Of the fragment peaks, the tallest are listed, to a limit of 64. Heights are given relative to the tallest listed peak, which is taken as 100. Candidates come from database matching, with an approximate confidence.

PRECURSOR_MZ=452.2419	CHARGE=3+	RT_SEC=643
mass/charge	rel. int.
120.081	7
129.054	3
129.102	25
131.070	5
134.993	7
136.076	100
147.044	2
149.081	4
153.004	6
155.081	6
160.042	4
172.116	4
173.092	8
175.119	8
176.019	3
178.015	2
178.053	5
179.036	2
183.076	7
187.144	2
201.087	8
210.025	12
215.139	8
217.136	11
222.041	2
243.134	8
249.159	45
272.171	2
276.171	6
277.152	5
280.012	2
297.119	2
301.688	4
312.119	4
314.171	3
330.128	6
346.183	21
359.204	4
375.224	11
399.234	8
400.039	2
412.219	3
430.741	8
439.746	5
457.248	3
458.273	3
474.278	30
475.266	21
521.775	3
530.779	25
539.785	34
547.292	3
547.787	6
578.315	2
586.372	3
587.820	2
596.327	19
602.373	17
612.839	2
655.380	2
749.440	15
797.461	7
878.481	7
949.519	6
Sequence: YLEAEFKKGNR
ID confidence: 0.99
Monoisotopic mass: 1353.7041 Da | Precursor mass error: -0.2 ppm | Intensity explained: 74% | Protein match: Nonsense-mediated mRNA decay factor SMG5 (Smg5, Q6ZPY2) | Organism: Mus musculus | Observed mass: 1353.704 Da | Order not fixed by the main ion series: G9-N10
Explained peaks: 120.081 -> imm(F), 136.076 -> imm(Y), 173.092 -> EA-CO internal, 175.119 -> y1, 183.076 -> EA-H2O internal, 201.087 -> EA internal, 215.139 -> LE-CO internal, 243.134 -> LE internal, 249.159 -> a2, 276.171 -> FK internal, 277.152 -> b2, 301.688 -> y5++, 312.119 -> EAE-H2O internal, 314.171 -> LEA internal, 330.128 -> EAE internal, 346.183 -> y3, 375.224 -> y6++, 430.741 -> y7-H2O++, 439.746 -> y7++, 457.248 -> y4-NH3, 474.278 -> y4, 475.266 -> y8++, 530.779 -> y9-H2O++, 539.785 -> y9++, 587.820 -> y10-NH3++, 596.327 -> y10++, 602.373 -> y5, 749.440 -> y6, 878.481 -> y7, 949.519 -> y8

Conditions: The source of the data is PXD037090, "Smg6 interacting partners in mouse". Sample from Mus musculus. Experimental condition: material: testis lysate; treatment: immunoprecipitation with anti-SMG7. Proteins were cut into peptides with trypsin. Acquisition: HCD on LTQ Orbitrap Elite.